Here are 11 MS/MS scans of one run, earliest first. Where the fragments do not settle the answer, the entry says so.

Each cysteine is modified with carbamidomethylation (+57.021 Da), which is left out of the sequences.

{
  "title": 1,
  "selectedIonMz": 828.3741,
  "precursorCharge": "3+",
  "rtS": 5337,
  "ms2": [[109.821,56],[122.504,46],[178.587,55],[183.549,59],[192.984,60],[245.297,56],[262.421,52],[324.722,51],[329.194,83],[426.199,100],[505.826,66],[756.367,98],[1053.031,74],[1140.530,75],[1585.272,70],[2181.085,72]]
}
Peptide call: TGPP[Oxidation]GP[Oxidation]P[Oxidation]GPPGPDGNP[Oxidation]GVDGSPGEPGR
P(correct): 15%
Not ruled out: TGP[Oxidation]PGPP[Oxidation]GPP[Oxidation]GPDGNP[Oxidation]GVDGSPGEPGR [15%]
The peaks do not settle the modification site.
Explained peaks (top candidate): 329.194: y3, 426.199: b5, 756.367: y8, 1140.530: y12

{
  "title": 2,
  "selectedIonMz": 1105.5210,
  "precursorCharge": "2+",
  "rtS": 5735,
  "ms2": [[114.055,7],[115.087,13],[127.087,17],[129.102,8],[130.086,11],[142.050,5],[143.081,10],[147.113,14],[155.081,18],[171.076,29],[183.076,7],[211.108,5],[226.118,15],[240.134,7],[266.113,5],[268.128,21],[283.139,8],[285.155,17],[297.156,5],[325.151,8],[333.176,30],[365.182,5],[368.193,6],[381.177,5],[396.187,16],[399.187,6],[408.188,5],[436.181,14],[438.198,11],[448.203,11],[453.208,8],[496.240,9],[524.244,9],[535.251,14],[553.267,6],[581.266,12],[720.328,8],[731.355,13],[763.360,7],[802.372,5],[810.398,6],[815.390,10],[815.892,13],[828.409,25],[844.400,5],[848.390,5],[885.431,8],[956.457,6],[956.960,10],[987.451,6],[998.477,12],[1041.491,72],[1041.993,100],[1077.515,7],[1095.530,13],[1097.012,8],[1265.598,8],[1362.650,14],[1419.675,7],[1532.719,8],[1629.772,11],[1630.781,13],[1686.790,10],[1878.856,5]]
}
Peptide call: GAP[Oxidation]GPQGPP[Oxidation]GPP[Oxidation]GPP[Oxidation]GPP[Oxidation]GLDGEK
P(correct): 45%
Not ruled out: GAPGP[Oxidation]QGPP[Oxidation]GPP[Oxidation]GPP[Oxidation]GPP[Oxidation]GLDGEK [30%]
The peaks do not settle the modification site.
Explained peaks (top candidate): 127.087: GP-CO internal, 129.102: y1-H2O, 130.086: y1-NH3, 143.081: P[Oxidation]G-CO internal, 147.113: y1, 155.081: GP internal, 171.076: P[Oxidation]G internal, 211.108: PP[Oxidation] internal, 226.118: PQ internal, 268.128: P[Oxidation]GP internal, 283.139: GPQ internal, 325.151: GPP[Oxidation]G internal, 333.176: y3, 365.182: PP[Oxidation]GP internal, 368.193: a5, 381.177: P[Oxidation]GPP[Oxidation] internal, 396.187: b5, 399.187: P[Oxidation]GLD internal, 438.198: P[Oxidation]GPP[Oxidation]G internal, 448.203: y4, 453.208: P[Oxidation]GPQG internal, 496.240: PP[Oxidation]GLD internal, 524.244: b6, 535.251: PP[Oxidation]GPP[Oxidation]G internal, 581.266: b7, 731.355: y7, 810.398: y8-H2O, 815.390: y17++, 815.892: y17++ iso1, 828.409: y8, 848.390: b10, 885.431: y9, 956.457: y20++, 956.960: y20++ iso1, 998.477: y10, 1041.491: y22++, 1041.993: y22++ iso1, 1077.515: y11-H2O, 1095.530: y11, 1097.012: precursor-NH3++, 1265.598: y13, 1362.650: y14, 1419.675: y15, 1532.719: y16, 1629.772: y17, 1630.781: y17 iso1, 1686.790: y18

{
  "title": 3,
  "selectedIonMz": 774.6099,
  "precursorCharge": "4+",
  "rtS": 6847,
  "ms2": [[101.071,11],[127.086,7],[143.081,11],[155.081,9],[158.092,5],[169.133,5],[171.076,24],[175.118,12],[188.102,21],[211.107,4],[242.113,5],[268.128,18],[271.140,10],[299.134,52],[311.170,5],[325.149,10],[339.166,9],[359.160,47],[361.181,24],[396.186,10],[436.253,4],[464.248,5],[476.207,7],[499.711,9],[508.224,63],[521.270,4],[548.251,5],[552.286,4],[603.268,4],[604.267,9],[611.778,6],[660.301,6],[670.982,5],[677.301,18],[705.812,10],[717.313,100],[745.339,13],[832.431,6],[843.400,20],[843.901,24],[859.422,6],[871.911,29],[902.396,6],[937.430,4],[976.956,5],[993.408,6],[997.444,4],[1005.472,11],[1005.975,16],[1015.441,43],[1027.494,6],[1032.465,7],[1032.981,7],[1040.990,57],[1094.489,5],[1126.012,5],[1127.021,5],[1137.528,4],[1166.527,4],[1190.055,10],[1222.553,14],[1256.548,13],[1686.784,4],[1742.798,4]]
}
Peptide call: AGPP[Oxidation]GRP[Oxidation]GNSGNAGPP[Oxidation]GPVGPP[Oxidation]GAP[Oxidation]GQP[Oxidation]GADGER
P(correct): 50%
Not ruled out: AGP[Oxidation]PGRP[Oxidation]GNSGNAGPP[Oxidation]GPVGPP[Oxidation]GAP[Oxidation]GQP[Oxidation]GADGER [20%]
The peaks do not settle the modification site.
Explained peaks (top candidate): 101.071: a2, 127.086: GP-CO internal, 143.081: P[Oxidation]G-CO internal, 155.081: GP internal, 158.092: y1-NH3, 171.076: P[Oxidation]G internal, 175.118: y1, 211.107: PP[Oxidation] internal, 242.113: QP[Oxidation] internal, 268.128: GPP[Oxidation] internal, 299.134: P[Oxidation]GQ internal, 311.170: a4, 325.149: GPP[Oxidation]G internal, 339.166: b4, 359.160: y7++, 361.181: y3, 396.186: b5, 464.248: PP[Oxidation]GPV internal, 476.207: y4, 499.711: y10-NH3++, 508.224: y10++, 521.270: PP[Oxidation]GPVG internal, 552.286: b6, 603.268: b14-NH3++, 604.267: y6, 611.778: b14++, 660.301: b15++, 677.301: y14++, 705.812: y15++, 717.313: y7, 745.339: b17++, 843.400: b19++, 843.901: b19++ iso1, 871.911: b20++, 902.396: y9, 937.430: y20++, 976.956: b22++, 1005.472: b23++, 1005.975: b23++ iso1, 1015.441: y10, 1040.990: b24++, 1094.489: b12, 1190.055: b27++, 1222.553: b14, 1256.548: y13, 1742.798: b20

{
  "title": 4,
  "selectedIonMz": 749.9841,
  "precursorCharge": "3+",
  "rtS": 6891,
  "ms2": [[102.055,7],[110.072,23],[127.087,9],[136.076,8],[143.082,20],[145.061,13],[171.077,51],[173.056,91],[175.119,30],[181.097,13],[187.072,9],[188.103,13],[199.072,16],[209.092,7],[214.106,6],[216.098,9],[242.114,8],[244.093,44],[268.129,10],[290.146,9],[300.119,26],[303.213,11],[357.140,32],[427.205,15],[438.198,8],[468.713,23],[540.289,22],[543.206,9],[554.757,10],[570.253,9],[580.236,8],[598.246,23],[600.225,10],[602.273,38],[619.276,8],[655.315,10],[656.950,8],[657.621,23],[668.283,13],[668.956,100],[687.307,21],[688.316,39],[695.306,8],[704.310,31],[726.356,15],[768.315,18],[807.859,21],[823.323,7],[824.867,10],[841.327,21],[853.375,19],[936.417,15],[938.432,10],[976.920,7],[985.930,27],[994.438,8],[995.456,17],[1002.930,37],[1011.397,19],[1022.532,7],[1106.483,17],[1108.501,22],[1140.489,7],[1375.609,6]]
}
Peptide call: no reliable match

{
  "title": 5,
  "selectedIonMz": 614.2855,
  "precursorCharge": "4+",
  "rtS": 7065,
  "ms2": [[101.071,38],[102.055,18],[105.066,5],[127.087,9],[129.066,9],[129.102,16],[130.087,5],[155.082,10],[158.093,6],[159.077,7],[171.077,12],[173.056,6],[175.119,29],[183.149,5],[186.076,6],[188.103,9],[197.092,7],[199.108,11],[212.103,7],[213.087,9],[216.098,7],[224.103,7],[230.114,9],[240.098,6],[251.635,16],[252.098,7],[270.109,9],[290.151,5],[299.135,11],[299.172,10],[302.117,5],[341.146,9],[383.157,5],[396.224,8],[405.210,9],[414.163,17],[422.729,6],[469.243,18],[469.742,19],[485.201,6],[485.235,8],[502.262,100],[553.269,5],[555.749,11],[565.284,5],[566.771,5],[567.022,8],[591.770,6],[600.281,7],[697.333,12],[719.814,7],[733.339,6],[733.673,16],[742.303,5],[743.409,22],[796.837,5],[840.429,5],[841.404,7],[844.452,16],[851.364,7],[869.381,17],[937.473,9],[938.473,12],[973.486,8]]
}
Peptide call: DGPP[Oxidation]GKP[Oxidation]GMP[Oxidation]GQDAQETQLPTER
P(correct): 35%
Explained peaks: 101.071: Q immonium, 102.055: E immonium, 158.093: y1-NH3, 173.056: b2, 175.119: y1, 251.635: y4++, 252.098: b3-H2O, 270.109: b3, 299.135: P[Oxidation]GQ internal, 299.172: y5-H2O++, 302.117: P[Oxidation]GM internal, 383.157: b4, 396.224: PP[Oxidation]GK internal, 405.210: y3, 414.163: P[Oxidation]GQD internal, 422.729: y7++, 469.243: P[Oxidation]GKP[Oxidation]G internal, 485.201: P[Oxidation]GQDA internal, 485.235: y4-NH3, 502.262: y4, 600.281: P[Oxidation]GKP[Oxidation]GM internal, 743.409: y6, 796.837: b16-H2O++, 844.452: y7, 851.364: b9-H2O, 869.381: b9, 973.486: y8

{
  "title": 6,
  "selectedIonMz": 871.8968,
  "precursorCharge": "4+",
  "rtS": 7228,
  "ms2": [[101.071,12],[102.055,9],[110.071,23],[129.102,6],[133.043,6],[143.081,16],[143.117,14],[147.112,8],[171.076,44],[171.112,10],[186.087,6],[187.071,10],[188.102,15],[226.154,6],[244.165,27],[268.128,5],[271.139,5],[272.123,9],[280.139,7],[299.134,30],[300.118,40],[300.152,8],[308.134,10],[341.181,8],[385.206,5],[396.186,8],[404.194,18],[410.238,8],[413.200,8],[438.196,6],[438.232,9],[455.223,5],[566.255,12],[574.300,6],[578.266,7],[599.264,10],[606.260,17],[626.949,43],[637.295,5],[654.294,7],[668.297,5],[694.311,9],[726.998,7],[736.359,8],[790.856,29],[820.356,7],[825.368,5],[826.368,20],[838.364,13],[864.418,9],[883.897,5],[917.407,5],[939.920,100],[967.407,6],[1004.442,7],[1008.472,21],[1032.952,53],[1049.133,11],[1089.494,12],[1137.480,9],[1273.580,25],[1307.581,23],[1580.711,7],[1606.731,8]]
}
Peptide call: GLP[Oxidation]GPP[Oxidation]GQQGSP[Oxidation]GEIGEP[Oxidation]GQP[Oxidation]GHP[Oxidation]GQSGEQGICPK
P(correct): 35%
Explained peaks: 101.071: Q immonium, 102.055: E immonium, 110.071: H immonium, 129.102: y1-H2O, 133.043: C(cam) immonium, 143.081: P[Oxidation]G-CO internal, 143.117: a2, 147.112: y1, 171.076: P[Oxidation]G internal, 171.112: b2, 186.087: GQ internal, 187.071: GE internal, 226.154: y2-H2O, 244.165: y2, 268.128: P[Oxidation]GP internal, 299.134: P[Oxidation]GQ internal, 300.118: P[Oxidation]GE internal, 300.152: GEI internal, 308.134: P[Oxidation]GH internal, 341.181: b4, 396.186: PP[Oxidation]GQ internal, 404.194: y3, 410.238: a5, 413.200: P[Oxidation]GEI internal, 438.196: P[Oxidation]GPP[Oxidation]G internal, 438.232: b5, 566.255: P[Oxidation]GPP[Oxidation]GQ internal, 574.300: y5, 599.264: P[Oxidation]GEIGE internal, 606.260: P[Oxidation]GQP[Oxidation]GH internal, 626.949: y18+++, 637.295: y12++, 736.359: b8, 790.856: y15++, 826.368: y24+++, 864.418: b9, 939.920: y18++, 1004.442: y19++, 1008.472: b11, 1032.952: y20++, 1089.494: y21++, 1273.580: y12, 1307.581: b14, 1580.711: y15, 1606.731: b17

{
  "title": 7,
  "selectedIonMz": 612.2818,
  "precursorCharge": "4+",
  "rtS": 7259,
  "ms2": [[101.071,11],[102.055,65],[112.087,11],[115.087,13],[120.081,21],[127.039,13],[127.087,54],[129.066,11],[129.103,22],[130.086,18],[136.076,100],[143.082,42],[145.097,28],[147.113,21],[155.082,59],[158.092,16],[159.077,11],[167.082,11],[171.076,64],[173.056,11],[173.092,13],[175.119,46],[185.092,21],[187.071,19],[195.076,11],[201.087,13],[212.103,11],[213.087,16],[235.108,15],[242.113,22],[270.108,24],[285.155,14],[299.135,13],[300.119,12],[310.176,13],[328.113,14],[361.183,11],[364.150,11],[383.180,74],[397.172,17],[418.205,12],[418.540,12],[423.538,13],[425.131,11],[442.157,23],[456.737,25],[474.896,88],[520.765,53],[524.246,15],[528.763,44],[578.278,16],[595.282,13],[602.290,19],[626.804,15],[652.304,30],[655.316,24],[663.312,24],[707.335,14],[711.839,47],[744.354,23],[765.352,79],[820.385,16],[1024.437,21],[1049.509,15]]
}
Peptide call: GPVGPP[Oxidation]GEMGEP[Oxidation]GPDGAPGRP[Oxidation]GSP[Oxidation]GR
P(correct): 30%
Explained peaks: 102.055: E immonium, 112.087: R-NH3 immonium, 127.087: a2, 155.082: b2, 158.092: y1-NH3, 175.119: y1, 270.108: GPD internal, 300.119: P[Oxidation]GE internal, 397.172: PP[Oxidation]GE internal, 418.205: y13+++, 418.540: y13+++ iso1, 456.737: y9++, 474.896: y15+++, 520.765: y11++, 578.278: y12++, 602.290: y6, 626.804: y13++, 655.316: y14++, 707.335: b8, 711.839: y15++, 1024.437: b11

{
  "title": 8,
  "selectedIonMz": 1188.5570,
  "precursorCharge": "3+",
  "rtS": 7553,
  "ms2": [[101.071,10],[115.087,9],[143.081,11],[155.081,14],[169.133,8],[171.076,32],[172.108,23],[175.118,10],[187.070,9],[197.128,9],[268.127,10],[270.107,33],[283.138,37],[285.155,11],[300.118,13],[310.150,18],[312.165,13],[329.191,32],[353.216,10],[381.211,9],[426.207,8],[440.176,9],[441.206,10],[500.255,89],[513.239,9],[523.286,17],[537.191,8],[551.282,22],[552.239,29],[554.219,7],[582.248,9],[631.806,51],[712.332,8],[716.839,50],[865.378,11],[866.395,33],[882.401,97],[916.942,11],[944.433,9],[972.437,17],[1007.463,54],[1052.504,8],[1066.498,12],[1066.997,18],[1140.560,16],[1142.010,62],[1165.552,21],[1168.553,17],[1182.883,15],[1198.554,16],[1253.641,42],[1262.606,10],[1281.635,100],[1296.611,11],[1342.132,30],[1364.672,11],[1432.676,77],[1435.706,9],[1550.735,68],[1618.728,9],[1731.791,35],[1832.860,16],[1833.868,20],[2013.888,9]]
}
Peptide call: GEP[Oxidation]GRP[Oxidation]ASSTPVLPGDPGQP[Oxidation]GEP[Oxidation]GPP[Oxidation]GLP[Oxidation]GPDGNPGR
P(correct): 70%
Explained peaks: 101.071: Q immonium, 143.081: P[Oxidation]G-CO internal, 155.081: PG internal, 169.133: PV-CO internal, 171.076: P[Oxidation]G internal, 175.118: y1, 187.070: b2, 197.128: PV internal, 268.127: P[Oxidation]GP internal, 270.107: PGD internal, 283.138: PGQ internal, 300.118: b3, 312.165: y3-NH3, 329.191: y3, 381.211: PP[Oxidation]GL internal, 426.207: y4-NH3, 440.176: P[Oxidation]GPDG internal, 500.255: y5, 513.239: b5, 551.282: P[Oxidation]GPP[Oxidation]GL internal, 552.239: PGDPGQ internal, 554.219: P[Oxidation]GPDGN internal, 582.248: PGQP[Oxidation]GE internal, 631.806: y13++, 712.332: y7, 716.839: y15++, 865.378: y9-NH3, 866.395: y18++, 882.401: y9, 916.942: b19++, 944.433: a10, 972.437: b10, 1007.463: y21++, 1052.504: y11, 1066.498: b22++, 1066.997: b22++ iso1, 1140.560: a12, 1142.010: y24++, 1165.552: y12, 1168.553: b12, 1182.883: precursor-NH3+++, 1198.554: y25++, 1253.641: a13, 1262.606: y13, 1281.635: b13, 1296.611: y27++, 1432.676: y15, 1435.706: b15, 1550.735: b16, 1618.728: y17, 1731.791: y18, 1832.860: b19, 1833.868: b19 iso1

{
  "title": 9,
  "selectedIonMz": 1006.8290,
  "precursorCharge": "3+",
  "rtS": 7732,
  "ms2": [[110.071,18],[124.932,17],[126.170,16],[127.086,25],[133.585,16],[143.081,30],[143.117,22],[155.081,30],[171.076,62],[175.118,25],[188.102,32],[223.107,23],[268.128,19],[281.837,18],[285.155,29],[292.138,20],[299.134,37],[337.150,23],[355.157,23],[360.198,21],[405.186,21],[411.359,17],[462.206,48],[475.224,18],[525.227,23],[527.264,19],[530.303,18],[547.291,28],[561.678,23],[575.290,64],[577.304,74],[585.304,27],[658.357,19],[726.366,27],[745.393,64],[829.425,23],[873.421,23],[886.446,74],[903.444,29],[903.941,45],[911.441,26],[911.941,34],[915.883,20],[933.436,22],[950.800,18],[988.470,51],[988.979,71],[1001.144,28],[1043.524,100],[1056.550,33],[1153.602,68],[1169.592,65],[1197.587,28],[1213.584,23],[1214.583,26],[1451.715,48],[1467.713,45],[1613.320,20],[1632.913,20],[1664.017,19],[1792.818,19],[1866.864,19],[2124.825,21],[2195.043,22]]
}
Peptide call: GLP[Oxidation]GPHGLP[Oxidation]GQP[Oxidation]GPP[Oxidation]GSP[Oxidation]GQPGLGGNQGLQGR
P(correct): 30%
Explained peaks: 110.071: H immonium, 127.086: GP-CO internal, 143.081: P[Oxidation]G-CO internal, 143.117: a2, 155.081: GP internal, 171.076: P[Oxidation]G internal, 175.118: y1, 268.128: P[Oxidation]GP internal, 285.155: GLGG internal, 292.138: GPH internal, 299.134: P[Oxidation]GQ internal, 355.157: PP[Oxidation]GS internal, 360.198: y3, 405.186: P[Oxidation]GPH internal, 462.206: P[Oxidation]GPHG internal, 525.227: P[Oxidation]GPP[Oxidation]GS internal, 530.303: y5, 575.290: b6, 577.304: y12++, 658.357: y6, 726.366: y15++, 745.393: b8, 829.425: y8, 886.446: y9, 903.444: y19++, 903.941: y19++ iso1, 933.436: b20++, 988.470: y21++, 988.979: y21++ iso1, 1001.144: precursor-NH3+++, 1043.524: b11, 1056.550: y11, 1153.602: y12, 1213.584: b13, 1214.583: b13 iso1, 1451.715: y15

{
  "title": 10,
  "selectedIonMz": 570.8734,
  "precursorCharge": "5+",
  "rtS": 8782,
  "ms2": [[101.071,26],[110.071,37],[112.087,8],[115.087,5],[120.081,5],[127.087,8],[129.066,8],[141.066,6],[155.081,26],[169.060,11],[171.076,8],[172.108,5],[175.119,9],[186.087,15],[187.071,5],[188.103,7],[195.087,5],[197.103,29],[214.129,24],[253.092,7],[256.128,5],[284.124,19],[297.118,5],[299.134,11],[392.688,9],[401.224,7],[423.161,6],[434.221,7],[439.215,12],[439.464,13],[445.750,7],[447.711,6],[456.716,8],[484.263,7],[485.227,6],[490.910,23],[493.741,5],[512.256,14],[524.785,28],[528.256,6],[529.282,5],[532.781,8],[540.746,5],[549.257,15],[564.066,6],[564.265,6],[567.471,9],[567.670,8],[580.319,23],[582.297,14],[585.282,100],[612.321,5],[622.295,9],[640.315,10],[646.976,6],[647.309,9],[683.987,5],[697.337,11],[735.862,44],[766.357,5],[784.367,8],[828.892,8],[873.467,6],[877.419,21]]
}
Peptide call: GRP[Oxidation]GQQGSQGQPGEP[Oxidation]GHDGTPGRPGPPGR
P(correct): 70%
Explained peaks: 101.071: Q immonium, 110.071: H immonium, 112.087: R-NH3 immonium, 127.087: PG-CO internal, 155.081: PG internal, 169.060: GE-H2O internal, 171.076: P[Oxidation]G internal, 175.119: y1, 186.087: GQ internal, 187.071: GE internal, 195.087: GH internal, 197.103: b2-NH3, 214.129: b2, 253.092: HD internal, 256.128: GTP internal, 284.124: PGE internal, 299.134: P[Oxidation]GQ internal, 392.688: b8++, 423.161: P[Oxidation]GHD internal, 434.221: y13+++, 445.750: y9++, 447.711: b9-H2O++, 456.716: b9++, 484.263: a5, 485.227: b10++, 490.910: y15+++, 512.256: b5, 524.785: y11++, 540.746: b11-NH3++, 549.257: b11++, 567.471: precursor-NH3^5, 567.670: precursor-NH3^5 iso1, 580.319: y6, 582.297: y12++, 585.282: y18+++, 612.321: a6, 640.315: b6, 646.976: y20+++, 647.309: y20+++ iso1, 697.337: b7, 735.862: y15++, 766.357: b8-H2O, 784.367: b8, 828.892: y17++, 873.467: y9-NH3, 877.419: y18++

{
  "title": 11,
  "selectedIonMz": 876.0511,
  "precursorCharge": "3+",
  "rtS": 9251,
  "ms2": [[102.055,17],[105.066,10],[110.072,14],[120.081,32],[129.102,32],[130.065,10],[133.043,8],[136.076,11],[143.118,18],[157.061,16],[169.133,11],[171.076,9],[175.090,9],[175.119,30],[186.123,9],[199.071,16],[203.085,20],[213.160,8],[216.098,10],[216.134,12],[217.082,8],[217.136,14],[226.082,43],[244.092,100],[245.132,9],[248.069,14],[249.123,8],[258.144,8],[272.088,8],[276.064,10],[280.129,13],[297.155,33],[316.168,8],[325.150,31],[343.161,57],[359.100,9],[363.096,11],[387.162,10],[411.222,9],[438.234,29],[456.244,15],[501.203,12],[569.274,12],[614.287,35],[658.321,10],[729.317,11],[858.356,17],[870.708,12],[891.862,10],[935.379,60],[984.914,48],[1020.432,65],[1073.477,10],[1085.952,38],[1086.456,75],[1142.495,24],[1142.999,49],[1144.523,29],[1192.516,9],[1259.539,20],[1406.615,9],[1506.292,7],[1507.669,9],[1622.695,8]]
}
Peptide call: ENVLMAVSCDTFDASKEDINN[Ammonia-loss]DR
P(correct): 55%
Not ruled out: ENVLMAVSCDTFDASKEDIN[Ammonia-loss]NDR [20%]
The peaks do not settle the modification site.
Explained peaks (top candidate): 102.055: a1, 120.081: F immonium, 133.043: C(cam) immonium, 175.090: MA-CO internal, 175.119: y1, 199.071: DT-H2O internal, 203.085: MA internal, 213.160: VL internal, 216.098: a2, 216.134: SK internal, 217.082: DT internal, 217.136: LM-CO internal, 226.082: b2-H2O, 244.092: b2, 245.132: LM internal, 248.069: SC internal, 249.123: TF internal, 258.144: KE internal, 276.064: CD internal, 316.168: LMA internal, 325.150: b3-H2O, 343.161: b3, 363.096: SCD internal, 387.162: y3, 438.234: b4-H2O, 456.244: b4, 501.203: y4, 569.274: b5-H2O, 614.287: y5, 658.321: b6, 729.317: y6, 858.356: y7, 891.862: y15++, 935.379: y16++, 984.914: y17++, 1020.432: y18++, 1073.477: y9, 1085.952: y19++, 1086.456: y19++ iso1, 1142.495: y20++, 1142.999: y20++ iso1, 1144.523: y10, 1259.539: y11, 1406.615: y12, 1507.669: y13, 1622.695: y14

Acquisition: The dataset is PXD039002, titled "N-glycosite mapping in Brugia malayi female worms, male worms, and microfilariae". Organism: Brugia malayi. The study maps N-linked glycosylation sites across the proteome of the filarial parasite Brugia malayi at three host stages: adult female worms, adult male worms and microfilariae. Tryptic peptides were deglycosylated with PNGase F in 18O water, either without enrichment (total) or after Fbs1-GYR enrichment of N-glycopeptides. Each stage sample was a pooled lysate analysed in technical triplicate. Sample conditions: material: whole worms; time: adult male; treatment: PNGase F deglycosylation in 18O water; extract: total tryptic peptides (no enrichment). The peptides come from proteins digested with trypsin. Acquisition was done on Q Exactive.